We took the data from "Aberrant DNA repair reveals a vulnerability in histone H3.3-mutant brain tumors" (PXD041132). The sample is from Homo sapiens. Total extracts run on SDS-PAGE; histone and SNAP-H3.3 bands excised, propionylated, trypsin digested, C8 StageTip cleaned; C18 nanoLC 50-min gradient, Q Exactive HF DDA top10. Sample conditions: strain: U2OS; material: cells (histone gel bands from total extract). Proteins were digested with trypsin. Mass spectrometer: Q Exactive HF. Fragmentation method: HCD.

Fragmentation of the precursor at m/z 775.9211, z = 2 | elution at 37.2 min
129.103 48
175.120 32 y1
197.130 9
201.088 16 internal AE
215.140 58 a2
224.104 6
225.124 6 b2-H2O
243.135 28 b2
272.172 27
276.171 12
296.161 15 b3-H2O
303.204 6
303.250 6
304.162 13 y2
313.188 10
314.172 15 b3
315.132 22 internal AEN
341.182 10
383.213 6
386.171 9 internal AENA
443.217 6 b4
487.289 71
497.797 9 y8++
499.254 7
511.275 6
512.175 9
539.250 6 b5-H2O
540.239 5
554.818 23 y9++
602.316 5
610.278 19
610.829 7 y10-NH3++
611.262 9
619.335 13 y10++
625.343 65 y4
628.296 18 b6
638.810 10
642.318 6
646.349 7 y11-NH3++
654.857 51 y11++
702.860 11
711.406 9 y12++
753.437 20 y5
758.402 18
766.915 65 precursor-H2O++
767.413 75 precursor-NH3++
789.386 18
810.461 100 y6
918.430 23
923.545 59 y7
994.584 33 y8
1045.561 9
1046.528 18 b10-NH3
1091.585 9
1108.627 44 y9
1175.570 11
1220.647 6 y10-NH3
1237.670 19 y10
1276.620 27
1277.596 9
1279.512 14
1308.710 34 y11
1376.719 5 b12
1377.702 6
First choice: EIAENALGKHK(prop)ER
Match confidence: 85%
Alternative assignments: something else 15%
Mass error: +4.1 ppm
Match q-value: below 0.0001
Protein's organism: Homo sapiens
Neutral mass: 1549.828 Da